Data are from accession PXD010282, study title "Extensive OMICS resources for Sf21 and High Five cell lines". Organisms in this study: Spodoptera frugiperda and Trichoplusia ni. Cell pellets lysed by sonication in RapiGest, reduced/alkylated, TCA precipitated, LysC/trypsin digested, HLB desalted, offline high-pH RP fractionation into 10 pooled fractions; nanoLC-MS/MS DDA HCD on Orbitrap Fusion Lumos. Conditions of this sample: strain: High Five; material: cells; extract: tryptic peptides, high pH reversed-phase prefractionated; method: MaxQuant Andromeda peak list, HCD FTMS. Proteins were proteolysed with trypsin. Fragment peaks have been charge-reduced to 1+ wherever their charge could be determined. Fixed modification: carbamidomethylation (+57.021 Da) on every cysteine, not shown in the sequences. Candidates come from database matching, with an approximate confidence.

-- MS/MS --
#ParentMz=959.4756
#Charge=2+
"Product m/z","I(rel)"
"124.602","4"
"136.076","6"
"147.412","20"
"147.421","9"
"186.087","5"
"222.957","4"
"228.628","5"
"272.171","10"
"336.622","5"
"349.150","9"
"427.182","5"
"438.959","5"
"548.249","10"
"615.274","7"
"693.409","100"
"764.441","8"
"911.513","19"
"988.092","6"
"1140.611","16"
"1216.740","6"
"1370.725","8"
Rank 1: (carb)-AAYQAETGTAFAPPVQPR
P(correct): 40%
Observed mass: 1916.937 Da
Peak identities: 136.08 -> Y immonium, 186.09 -> b2, 272.17 -> y2, 349.15 -> b3, 548.25 -> b5, 693.41 -> y6, 764.44 -> y7, 911.51 -> y8, 1140.61 -> y11, 1370.73 -> y13